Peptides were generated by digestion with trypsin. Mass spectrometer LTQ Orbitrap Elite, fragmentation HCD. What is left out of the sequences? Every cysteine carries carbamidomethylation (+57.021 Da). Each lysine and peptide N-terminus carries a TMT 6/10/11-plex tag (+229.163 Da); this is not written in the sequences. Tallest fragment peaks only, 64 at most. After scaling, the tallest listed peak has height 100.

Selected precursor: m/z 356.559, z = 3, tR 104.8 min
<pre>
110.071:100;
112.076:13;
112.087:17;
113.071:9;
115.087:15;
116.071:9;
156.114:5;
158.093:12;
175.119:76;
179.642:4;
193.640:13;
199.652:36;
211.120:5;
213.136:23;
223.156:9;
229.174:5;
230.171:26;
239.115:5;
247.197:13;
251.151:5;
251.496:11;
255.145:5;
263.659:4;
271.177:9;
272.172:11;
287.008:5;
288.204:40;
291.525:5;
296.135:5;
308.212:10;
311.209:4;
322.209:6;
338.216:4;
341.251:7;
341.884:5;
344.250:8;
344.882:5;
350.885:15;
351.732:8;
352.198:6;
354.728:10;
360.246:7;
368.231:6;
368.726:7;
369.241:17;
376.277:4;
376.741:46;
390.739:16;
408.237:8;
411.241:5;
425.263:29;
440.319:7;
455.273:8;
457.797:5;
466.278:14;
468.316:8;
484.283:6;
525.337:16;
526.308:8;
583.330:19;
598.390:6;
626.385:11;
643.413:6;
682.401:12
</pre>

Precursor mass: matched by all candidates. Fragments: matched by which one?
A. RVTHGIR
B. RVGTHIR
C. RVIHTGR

Final answer: B, RVGTHIR. The b and y ions that match come to 6 for A, 12 for B and 4 for C.

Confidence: high, 99%
Matched peaks:
immonium H: 110.07
immonium R-NH3: 112.09
y1-NH3: 158.09
y1: 175.12
b1++: 193.64
int TH-CO: 211.12
y3++: 213.14
int HI-CO: 223.16
whole tag: 230.17
int TH: 239.12
int HI: 251.15
y4-NH3++: 255.15
y4++: 263.66
y2-NH3: 271.18
y2: 288.20
int GTH: 296.14
b4++: 322.21
parent-NH3+++: 350.89
int THI: 352.20
b5++: 390.74
y3-NH3: 408.24
y3: 425.26
b2-NH3: 468.32
b3-NH3: 525.34
y4: 526.31
y5: 583.33
b4-NH3: 626.39
b4: 643.41
y6: 682.40